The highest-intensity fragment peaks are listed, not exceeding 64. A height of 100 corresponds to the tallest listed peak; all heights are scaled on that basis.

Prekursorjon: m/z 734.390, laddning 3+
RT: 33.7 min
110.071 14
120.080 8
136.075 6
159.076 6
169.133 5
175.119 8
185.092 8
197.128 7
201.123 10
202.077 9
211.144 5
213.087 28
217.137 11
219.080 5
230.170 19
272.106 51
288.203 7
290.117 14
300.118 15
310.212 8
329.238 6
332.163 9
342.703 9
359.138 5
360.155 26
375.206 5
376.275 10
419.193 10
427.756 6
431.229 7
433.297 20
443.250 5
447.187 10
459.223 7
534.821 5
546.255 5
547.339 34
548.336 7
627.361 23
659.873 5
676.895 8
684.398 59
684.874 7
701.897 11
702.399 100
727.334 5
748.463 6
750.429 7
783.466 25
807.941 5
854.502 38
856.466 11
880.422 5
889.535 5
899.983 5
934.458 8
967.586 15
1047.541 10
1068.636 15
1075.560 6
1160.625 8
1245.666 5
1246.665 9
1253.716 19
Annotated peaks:
110.071  imm. H
120.080  imm. F
159.076  b2
185.092  internal SP
201.123  internal IS
213.087  internal PD
219.080  internal SM
230.170  tag ion
272.106  b3-H2O
290.117  b3
300.118  internal SPD
332.163  internal SMI
342.703  y4++
360.155  internal PDF
376.275  y1
419.193  internal SMIS
427.756  y6++
433.297  y2
447.187  internal SPDF
459.223  internal PDFV
534.821  y8++
547.339  y3
627.361  y10++
676.895  y11++
684.398  y4
750.429  y12++
783.466  y5
807.941  y13++
854.502  y6
856.466  y14++
899.983  y15++
967.586  y7
1068.636  y8
1253.716  y10
Suggested sequence: ASMISPDFVGQTIAVHNGK(tmt), 0.99
Mods: a TMT 6/10/11-plex tag on K19
Molecular formula: C94[13C]4H158N25[15N]O29S
Intensity explained: 65%
Cleavages seen: 16 of 18
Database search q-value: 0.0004
Source protein: Small ribosomal subunit protein uS19 (rpsS, A0A0N0IVC5)
Protein positions: 37-55

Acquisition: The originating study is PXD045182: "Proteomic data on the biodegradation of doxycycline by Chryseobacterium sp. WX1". Taxon: Chryseobacterium sp. P567. Experimental condition: strain: WX1; material: cells; time: 24 h; medium: doxycycline degradation medium. Proteins were cut into peptides with trypsin. The instrument was Orbitrap Exploris 480, and the fragmentation method was HCD.